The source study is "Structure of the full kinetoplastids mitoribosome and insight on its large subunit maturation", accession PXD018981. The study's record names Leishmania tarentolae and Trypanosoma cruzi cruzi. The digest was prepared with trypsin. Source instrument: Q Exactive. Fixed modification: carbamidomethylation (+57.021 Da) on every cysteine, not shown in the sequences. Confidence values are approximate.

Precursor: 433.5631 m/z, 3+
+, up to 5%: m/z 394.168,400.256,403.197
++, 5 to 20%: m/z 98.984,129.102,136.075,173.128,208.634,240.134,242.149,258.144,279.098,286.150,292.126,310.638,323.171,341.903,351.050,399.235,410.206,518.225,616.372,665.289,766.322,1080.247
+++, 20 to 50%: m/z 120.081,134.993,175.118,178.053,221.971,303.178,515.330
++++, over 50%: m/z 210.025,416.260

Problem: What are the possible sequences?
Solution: EKYDFTVLQR (confident, 99%)

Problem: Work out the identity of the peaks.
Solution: imm(F) at 120.08, imm(Y) at 136.08, y1 at 175.12, y3++ at 208.63, b2-H2O at 240.13, int LQ at 242.15, b2 at 258.14, int YD at 279.10, y2-NH3 at 286.15, y2 at 303.18, y3-NH3 at 399.24, b3-H2O at 403.20, y3 at 416.26, y4 at 515.33, b4-H2O at 518.23, y5 at 616.37, b5-H2O at 665.29

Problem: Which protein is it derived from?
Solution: Uncharacterized protein (C3747_136g108, A0A2V2W9E3, Trypanosoma cruzi), residues 260 to 269 (shared; other genes: 3).

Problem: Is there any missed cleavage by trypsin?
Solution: The number of missed sites is 1: after K2.

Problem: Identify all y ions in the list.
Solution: y1, y2, y3, y4 and y5.